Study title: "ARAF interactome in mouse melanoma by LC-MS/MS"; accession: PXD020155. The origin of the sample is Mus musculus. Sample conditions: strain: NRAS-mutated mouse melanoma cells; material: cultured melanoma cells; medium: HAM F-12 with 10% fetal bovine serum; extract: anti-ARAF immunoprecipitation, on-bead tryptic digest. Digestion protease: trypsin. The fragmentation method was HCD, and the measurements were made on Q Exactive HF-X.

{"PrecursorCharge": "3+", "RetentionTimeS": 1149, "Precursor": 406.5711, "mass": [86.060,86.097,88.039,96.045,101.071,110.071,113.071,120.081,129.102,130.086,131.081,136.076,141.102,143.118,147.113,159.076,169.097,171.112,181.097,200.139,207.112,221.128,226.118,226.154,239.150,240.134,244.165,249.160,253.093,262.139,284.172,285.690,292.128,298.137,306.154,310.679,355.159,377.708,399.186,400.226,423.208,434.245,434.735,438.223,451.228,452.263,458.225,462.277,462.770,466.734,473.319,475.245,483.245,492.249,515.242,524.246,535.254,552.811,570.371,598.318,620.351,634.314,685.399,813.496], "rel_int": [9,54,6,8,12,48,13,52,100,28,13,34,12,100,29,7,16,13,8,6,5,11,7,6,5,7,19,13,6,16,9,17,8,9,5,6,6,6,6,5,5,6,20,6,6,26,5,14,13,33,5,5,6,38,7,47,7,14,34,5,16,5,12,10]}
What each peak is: 147.113 -> y1 | 473.319 -> y4 | 570.371 -> y5 | 285.690 -> y5^2 | 685.399 -> y6 | 813.496 -> y7 | 552.811 -> y9^2 | 129.102 -> y1-18 | 130.086 -> y1-17 | 200.139 -> y2-18 | 462.277 -> y8-18^2 | 462.770 -> y8-17^2 | 249.160 -> a2 | 535.254 -> YQKD internal | 86.097 -> imm(L/I) | 88.039 -> imm(D) | 101.071 -> imm(Q) | 136.076 -> imm(Y)
Candidate: IYQKDPVRAK
Est. probability: 99%
Also possible: none found
Mods: none | Molecular formula: C55H92N16O15 | Calculated monoisotopic mass: 1216.6928 Da | Explained intensity: 38% | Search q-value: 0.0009 | Source protein: Selenocysteine insertion sequence-binding protein 2-like (Secisbp2l, Q6A098) | Protein positions: 699-708 | Protein's organism: Mus musculus | Observed mass: 1216.691 Da